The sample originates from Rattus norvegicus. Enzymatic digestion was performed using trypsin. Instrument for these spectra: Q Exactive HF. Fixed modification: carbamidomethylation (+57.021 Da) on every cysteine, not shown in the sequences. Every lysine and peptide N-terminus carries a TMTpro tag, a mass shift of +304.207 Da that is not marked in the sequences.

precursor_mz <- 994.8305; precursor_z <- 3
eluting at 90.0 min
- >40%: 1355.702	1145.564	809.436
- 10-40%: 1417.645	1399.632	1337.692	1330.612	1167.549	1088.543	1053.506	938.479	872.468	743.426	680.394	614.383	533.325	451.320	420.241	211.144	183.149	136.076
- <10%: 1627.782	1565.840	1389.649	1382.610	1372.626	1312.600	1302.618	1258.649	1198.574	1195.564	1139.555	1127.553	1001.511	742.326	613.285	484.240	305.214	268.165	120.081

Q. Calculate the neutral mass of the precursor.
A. Multiplying (m/z − 1.00728) by 3 gives a neutral mass of 2981.470 Da.

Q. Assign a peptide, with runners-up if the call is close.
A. DIFEEDNYSPIPIGSEEEYK
Confidence in the match: 0.99
Runners-up: n/a

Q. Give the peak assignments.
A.
immonium F	120.08
immonium Y	136.08
int. PI-CO	183.15
int. PI	211.14
int. PIG	268.17
intact tag	305.21
b1	420.24
y1	451.32
int. PIGSE	484.24
b2	533.33
int. PIGSEE	613.29
y2	614.38
b3	680.39
y3	743.43
b4	809.44
y4	872.47
b5	938.48
y5	1001.51
b6	1053.51
y6	1088.54
y7-H2O	1127.55
a7	1139.56
y7	1145.56
b7	1167.55
y8	1258.65
a8	1302.62
b8-H2O	1312.60
b8	1330.61
y9-H2O	1337.69
y9	1355.70
a9	1389.65
b9-H2O	1399.63
b9	1417.65
y11	1565.84
b11	1627.78